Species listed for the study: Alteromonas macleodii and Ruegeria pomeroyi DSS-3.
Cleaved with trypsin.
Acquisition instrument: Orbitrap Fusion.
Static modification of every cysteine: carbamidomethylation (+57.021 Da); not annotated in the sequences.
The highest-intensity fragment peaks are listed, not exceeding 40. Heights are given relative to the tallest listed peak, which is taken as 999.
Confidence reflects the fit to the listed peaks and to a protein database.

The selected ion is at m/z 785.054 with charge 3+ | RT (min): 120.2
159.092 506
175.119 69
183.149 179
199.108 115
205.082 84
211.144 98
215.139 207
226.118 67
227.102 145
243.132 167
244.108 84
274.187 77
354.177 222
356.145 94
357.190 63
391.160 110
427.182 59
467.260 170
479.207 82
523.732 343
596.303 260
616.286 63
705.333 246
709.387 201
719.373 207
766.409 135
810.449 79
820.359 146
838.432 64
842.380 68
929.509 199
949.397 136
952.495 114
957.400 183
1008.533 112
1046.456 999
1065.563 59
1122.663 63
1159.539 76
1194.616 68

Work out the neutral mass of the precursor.
2352.140 Da, the result of (m/z minus 1.00728) times 3.

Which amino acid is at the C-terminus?
That is alanine (A).

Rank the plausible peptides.
LEPGAQIEIGWLPEDCRALDA (prob. 99%)

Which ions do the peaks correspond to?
{"imm(W)": 159.09, "internal-LP-CO": 183.15, "internal-EP-CO": 199.11, "y2": 205.08, "internal-LP": 211.14, "a2": 215.14, "internal-PGA": 226.12, "internal-EP": 227.10, "b2": 243.13, "internal-GW": 244.11, "internal-PGAQ": 354.18, "internal-IGW": 357.19, "internal-PGAQI": 467.26, "y9++": 523.73, "b6": 596.30, "y6": 705.33, "b7": 709.39, "y7": 820.36, "b8": 838.43, "y8": 949.40, "b10": 1008.53, "y9": 1046.46, "y10": 1159.54, "b11": 1194.62}

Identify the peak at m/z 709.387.
The peak at m/z 709.387 comes from b7, that is, the first 7 residues (LEPGAQI), charge 1+.

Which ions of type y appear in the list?
y2, y6, y7, y8, y9 and y10.